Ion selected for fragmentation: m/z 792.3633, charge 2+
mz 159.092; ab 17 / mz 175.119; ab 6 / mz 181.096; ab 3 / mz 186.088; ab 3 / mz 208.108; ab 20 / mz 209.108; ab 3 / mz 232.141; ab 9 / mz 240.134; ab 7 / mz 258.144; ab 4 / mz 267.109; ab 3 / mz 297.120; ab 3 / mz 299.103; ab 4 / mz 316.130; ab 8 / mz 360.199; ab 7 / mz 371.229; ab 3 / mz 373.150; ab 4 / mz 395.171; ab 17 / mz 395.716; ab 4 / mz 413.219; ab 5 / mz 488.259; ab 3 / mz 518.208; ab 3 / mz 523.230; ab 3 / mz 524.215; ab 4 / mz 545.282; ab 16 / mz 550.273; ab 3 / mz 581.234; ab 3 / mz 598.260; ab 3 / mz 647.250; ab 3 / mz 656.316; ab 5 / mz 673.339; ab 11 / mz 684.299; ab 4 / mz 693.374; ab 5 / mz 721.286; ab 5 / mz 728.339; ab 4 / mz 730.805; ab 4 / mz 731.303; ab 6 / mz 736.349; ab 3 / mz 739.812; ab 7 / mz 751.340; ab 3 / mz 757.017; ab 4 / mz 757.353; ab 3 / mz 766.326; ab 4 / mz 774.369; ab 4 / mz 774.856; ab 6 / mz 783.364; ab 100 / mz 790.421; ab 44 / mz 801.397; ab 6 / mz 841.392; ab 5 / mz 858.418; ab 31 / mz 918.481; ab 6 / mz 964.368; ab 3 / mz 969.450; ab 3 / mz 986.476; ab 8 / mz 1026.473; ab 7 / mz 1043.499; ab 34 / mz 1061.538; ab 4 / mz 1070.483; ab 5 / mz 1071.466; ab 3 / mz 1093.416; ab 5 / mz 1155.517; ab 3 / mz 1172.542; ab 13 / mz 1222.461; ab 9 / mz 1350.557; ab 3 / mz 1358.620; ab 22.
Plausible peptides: {"QPWEGQGQQGQQGR": "90%"}
Modified residues: none
Theoretical neutral mass: 1582.7237 Da
Mass error: -7.3 ppm
Cleavages seen: 13 of 13
Stretches of unproven order: none
Ions assigned:
159.092	immonium W
175.119	y1
186.088	internal GQ
208.108	b2-H2O
232.141	y2
316.130	internal WE
360.199	y3
373.150	internal WEG
395.171	b3-NH3
488.259	y4
523.230	b4-H2O
524.215	b4-NH3
545.282	y5
581.234	b5-NH3
598.260	b5
656.316	y6-NH3
673.339	y6
728.339	y13^2
783.364	parent-H2O^2
801.397	y7
841.392	y8-NH3
858.418	y8
969.450	y9-NH3
986.476	y9
1026.473	y10-NH3
1043.499	y10
1155.517	y11-NH3
1172.542	y11
1358.620	y12

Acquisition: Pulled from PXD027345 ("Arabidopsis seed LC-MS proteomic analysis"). The origin of the sample is Arabidopsis thaliana. The study follows total protein levels in Arabidopsis seeds at five physiological stages of germination: dry seed and 6, 26, 48 and 72 hours after imbibition, each in three biological replicates. The proteome was compared with total and polysome-associated mRNA from the same extracts to test whether changes in polysome association precede changes in protein abundance. Freeze-dried seeds extracted in Tris/sucrose/KCl/MgCl2 buffer with cycloheximide and chloramphenicol; chloroform/methanol precipitation; tryptic digest; Oasis HLB SPE cleanup; nanoAcquity 2-D UPLC coupled to Q Exactive HF. Recorded for this sample: strain: Columbia-0; material: germinating seeds; genotype: wild type; extract: total protein, chloroform/methanol precipitation, tryptic digest. Proteins were digested with trypsin. Peptides were fragmented with HCD and the spectra were recorded on Q Exactive HF.